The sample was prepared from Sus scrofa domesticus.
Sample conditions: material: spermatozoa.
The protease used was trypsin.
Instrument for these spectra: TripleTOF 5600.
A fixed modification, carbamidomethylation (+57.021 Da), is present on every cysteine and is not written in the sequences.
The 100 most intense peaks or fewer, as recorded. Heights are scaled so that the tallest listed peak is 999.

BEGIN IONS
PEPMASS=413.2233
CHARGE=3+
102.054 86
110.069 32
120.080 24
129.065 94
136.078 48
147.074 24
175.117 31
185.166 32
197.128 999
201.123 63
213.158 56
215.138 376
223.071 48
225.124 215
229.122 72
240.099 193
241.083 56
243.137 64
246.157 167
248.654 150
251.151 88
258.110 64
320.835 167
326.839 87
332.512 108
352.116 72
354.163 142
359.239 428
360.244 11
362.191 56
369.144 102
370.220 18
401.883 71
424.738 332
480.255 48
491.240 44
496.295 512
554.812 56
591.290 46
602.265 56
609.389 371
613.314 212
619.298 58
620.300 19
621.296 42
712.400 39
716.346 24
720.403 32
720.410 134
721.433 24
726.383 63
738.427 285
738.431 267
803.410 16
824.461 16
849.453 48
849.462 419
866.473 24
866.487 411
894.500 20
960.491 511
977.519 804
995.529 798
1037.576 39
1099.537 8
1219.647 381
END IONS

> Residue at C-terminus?
The residue is arginine (R).

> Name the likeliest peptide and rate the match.
EIEQELHLAR - firm

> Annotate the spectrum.
175.117 (y1), 246.157 (y2), 359.239 (y3), 496.295 (y4), 248.654 (y4++), 609.389 (y5), 738.427 (y6), 866.487 (y7), 995.529 (y8), 554.812 (y9++), 243.137 (b2), 720.410 (y6-H2O), 849.462 (y7-NH3), 424.738 (y7-H2O++), 977.519 (y8-H2O), 225.124 (b2-H2O), 354.163 (b3-H2O), 102.054 (a1), 215.138 (a2), 240.099 (internal EQ-H2O), 251.151 (internal LH), 258.110 (internal EQ), 110.069 (immonium H), 360.244 (y3 M+1)

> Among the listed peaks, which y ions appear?
y1, y2, y3, y4, y5, y6, y7, y8 and y9.